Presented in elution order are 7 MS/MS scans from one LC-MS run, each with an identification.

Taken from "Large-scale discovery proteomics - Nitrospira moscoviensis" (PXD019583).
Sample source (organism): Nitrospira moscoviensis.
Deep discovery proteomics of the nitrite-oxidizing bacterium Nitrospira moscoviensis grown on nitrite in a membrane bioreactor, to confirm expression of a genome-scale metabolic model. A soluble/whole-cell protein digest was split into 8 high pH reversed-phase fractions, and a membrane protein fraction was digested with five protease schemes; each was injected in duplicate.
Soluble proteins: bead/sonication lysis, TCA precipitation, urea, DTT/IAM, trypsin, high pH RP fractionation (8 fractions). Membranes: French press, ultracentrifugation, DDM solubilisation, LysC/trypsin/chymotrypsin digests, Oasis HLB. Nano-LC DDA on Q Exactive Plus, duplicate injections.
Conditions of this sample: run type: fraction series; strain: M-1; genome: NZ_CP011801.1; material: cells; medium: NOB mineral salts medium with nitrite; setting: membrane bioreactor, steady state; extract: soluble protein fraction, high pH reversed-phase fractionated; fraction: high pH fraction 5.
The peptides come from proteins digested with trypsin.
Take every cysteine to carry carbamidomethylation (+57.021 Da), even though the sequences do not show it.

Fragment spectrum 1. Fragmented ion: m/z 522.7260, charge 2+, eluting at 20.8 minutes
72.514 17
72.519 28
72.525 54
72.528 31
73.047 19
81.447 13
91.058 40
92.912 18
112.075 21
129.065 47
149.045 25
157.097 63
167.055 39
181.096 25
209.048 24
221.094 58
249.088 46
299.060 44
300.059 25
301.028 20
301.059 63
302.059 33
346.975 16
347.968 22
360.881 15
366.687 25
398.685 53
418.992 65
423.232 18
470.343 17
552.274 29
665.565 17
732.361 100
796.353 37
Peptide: M[Oxidation]TPM[Oxidation]ETFR - 0.90
Fragment matches:
423.232 → y3
552.274 → y4
796.353 → y6
398.685 → y6++
249.088 → b2
732.361 → y6-CH4SO
366.687 → y6-CH4SO++
221.094 → a2

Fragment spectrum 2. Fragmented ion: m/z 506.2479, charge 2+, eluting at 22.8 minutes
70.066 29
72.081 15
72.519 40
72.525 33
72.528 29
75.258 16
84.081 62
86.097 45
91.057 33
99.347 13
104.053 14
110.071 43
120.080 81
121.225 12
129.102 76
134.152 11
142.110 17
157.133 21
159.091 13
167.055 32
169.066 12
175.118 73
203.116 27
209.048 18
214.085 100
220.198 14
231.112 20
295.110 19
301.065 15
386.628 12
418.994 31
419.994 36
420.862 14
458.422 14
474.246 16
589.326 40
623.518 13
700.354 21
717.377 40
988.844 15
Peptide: FM[Oxidation]QTVVDR - 0.90
Fragment matches:
175.118 → y1
589.326 → y5
717.377 → y6
295.110 → b2
700.354 → y6-NH3
231.112 → b2-CH4SO
72.081 → imm V
104.053 → imm M
120.080 → imm F

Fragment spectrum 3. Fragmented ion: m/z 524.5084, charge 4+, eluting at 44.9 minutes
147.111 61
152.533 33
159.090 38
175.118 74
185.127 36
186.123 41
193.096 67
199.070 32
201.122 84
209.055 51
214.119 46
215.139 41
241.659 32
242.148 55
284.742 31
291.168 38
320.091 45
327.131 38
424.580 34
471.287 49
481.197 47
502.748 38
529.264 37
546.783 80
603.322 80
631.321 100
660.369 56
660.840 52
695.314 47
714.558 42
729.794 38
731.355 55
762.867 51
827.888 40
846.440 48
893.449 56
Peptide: AGDTILGM[Oxidation]DLAQGGHLTHGSK - 0.90
Fragment matches:
147.111 → y1
291.168 → y3
529.264 → y5
893.449 → y9
546.783 → y11++
603.322 → y12++
660.840 → y13++
762.867 → y15++
502.748 → y10-NH3++
327.131 → b4-H2O
320.091 → internal GM[Oxidation]D

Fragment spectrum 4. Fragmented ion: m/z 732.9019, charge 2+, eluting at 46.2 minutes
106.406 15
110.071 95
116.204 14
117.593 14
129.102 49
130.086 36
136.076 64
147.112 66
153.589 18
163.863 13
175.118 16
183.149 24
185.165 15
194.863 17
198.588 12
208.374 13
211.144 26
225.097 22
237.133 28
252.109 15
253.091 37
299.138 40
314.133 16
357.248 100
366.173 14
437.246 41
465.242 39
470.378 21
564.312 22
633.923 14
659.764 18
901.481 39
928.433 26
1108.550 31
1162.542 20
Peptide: VLDHVSQSLEPLK - 0.90
Fragment matches:
147.112 → y1
357.248 → y3
901.481 → y8
465.242 → b4
564.312 → b5
1108.550 → b10
129.102 → y1-H2O
130.086 → y1-NH3
185.165 → a2
437.246 → a4
183.149 → internal PL-CO
211.144 → internal PL
225.097 → internal DH-CO
237.133 → internal HV
253.091 → internal DH
366.173 → internal LDH
110.071 → imm H

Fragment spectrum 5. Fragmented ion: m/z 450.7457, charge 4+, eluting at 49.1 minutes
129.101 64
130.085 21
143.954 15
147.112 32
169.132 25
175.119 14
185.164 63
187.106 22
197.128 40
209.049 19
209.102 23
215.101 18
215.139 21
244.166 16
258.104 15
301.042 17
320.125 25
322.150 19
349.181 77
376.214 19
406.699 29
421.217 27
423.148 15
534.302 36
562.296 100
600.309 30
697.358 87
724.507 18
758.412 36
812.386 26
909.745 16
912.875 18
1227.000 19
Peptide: ELSHLPVIVDPSHATGK - 0.90
Fragment matches:
147.112 → y1
376.214 → y4
600.309 → y6
697.358 → y7
349.181 → y7++
812.386 → y8
406.699 → y8++
129.101 → y1-H2O
130.085 → y1-NH3
187.106 → y2-NH3
562.296 → b5-H2O
758.412 → b7-H2O
215.139 → a2
169.132 → internal PV-CO
197.128 → internal PV
209.102 → internal HA
215.101 → internal VD
322.150 → internal PSH

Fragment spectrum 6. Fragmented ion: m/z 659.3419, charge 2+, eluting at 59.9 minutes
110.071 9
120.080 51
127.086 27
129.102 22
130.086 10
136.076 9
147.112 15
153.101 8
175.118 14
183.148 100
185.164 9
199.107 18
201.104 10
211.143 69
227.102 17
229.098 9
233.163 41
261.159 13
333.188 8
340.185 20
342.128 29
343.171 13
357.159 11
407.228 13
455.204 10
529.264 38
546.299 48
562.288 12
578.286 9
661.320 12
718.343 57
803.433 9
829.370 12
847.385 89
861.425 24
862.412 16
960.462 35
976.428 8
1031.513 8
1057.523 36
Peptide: LFPLEGDGGVTGR - 0.99
Fragment matches:
175.118 → y1
333.188 → y3
546.299 → y6
661.320 → y7
718.343 → y8
847.385 → y9
960.462 → y10
1057.523 → y11
529.264 → y11++
261.159 → b2
829.370 → y9-H2O
233.163 → a2
183.148 → internal PL-CO
211.143 → internal PL
340.185 → internal PLE
120.080 → imm F

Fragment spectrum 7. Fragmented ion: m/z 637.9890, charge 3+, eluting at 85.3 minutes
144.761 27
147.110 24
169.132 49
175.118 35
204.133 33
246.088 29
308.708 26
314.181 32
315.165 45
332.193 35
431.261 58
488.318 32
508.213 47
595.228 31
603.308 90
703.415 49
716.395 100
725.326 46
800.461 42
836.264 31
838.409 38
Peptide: EGPNQAQIMNIIGDVQGK - 0.90
Fragment matches:
147.110 → y1
204.133 → y2
332.193 → y3
431.261 → y4
603.308 → y6
716.395 → y7
725.326 → b7
838.409 → b8
314.181 → y3-H2O
315.165 → y3-NH3
508.213 → b5-H2O
246.088 → internal MN